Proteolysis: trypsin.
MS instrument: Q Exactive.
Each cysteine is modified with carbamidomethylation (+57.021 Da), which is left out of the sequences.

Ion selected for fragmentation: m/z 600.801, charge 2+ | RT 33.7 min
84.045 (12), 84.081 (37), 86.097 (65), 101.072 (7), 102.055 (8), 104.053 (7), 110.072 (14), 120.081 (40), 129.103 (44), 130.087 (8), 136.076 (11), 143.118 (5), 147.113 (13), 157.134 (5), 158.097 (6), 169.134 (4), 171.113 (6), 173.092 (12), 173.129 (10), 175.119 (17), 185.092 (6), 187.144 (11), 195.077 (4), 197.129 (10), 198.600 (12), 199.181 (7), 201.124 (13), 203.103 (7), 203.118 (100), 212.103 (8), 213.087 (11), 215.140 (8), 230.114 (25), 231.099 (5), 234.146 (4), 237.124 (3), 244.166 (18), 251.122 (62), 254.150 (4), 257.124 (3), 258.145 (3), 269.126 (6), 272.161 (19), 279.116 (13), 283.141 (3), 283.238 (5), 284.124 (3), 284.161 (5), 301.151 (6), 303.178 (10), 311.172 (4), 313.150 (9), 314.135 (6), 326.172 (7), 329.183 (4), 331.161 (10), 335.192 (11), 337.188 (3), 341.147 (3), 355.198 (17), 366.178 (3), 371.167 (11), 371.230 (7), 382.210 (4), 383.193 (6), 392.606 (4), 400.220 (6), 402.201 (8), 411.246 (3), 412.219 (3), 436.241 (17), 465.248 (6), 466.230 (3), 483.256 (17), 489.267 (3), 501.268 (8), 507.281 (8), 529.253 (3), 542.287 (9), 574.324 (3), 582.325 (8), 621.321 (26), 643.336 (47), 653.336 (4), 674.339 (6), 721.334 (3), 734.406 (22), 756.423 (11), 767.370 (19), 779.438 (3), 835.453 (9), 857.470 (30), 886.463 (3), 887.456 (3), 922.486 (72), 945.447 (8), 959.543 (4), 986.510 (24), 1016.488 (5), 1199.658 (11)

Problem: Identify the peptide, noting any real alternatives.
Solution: FMSTINATTSK [99%]

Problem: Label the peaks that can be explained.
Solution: imm(K-17) 84.081, imm(L/I) 86.097, imm(M) 104.053, imm(F) 120.081, y1-18 129.103, y1-17 130.087, y1 147.113, y2 234.146, a2 251.122, b2 279.116, int TIN-18 311.172, int TIN 329.183, y3 335.192, int TINA 400.220, y4 436.241, y5-18 489.267, y5 507.281, y6 621.321, y7 734.406, y8 835.453, y9 922.486